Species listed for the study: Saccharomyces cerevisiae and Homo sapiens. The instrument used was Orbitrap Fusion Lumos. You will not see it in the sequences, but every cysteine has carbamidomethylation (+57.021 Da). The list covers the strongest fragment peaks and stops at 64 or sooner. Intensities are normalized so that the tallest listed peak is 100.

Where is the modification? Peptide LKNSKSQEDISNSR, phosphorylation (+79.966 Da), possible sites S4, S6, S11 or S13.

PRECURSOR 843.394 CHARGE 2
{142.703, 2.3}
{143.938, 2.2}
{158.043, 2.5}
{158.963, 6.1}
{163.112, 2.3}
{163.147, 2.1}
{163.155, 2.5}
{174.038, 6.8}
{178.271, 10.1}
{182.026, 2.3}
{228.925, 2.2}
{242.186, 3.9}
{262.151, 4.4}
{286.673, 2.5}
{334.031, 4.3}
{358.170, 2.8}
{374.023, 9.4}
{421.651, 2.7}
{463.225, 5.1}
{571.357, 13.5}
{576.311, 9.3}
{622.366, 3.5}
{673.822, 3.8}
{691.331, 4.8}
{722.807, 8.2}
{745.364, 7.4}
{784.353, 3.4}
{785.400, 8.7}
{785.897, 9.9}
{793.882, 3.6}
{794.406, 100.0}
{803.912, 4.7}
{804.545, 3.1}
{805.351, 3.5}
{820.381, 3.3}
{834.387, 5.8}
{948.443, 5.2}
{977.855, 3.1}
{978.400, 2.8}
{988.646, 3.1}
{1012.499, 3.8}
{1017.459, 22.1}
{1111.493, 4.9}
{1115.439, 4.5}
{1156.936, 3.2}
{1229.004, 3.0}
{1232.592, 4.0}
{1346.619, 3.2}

S6 is the site: LKNSKS(+79.97)QEDISNSR. Putting the modification on S6 matches b5 at 571.357 and y9 at 1115.439; putting it on S4 does not. The assignment to S6 agrees with y4 at 463.225, y5 at 576.311 and y8 at 948.443, while the assignment to S11 does not. The assignment to S6 agrees with y4 at 463.225, y5 at 576.311 and y8 at 948.443, while the assignment to S13 does not.

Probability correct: 99%
Fragment matches:
794.406,precursor-H3PO4 2+
1017.459,y9-H3PO4
571.357,b5
576.311,y5
722.807,y12 2+
834.387,precursor-H2O 2+
948.443,y8
463.225,y4
691.331,y6
1115.439,y9
262.151,y2
1232.592,y11-H3PO4
242.186,b2
673.822,y12-H3PO4 2+
1012.499,b9-H3PO4
820.381,y7
1346.619,y12-H3PO4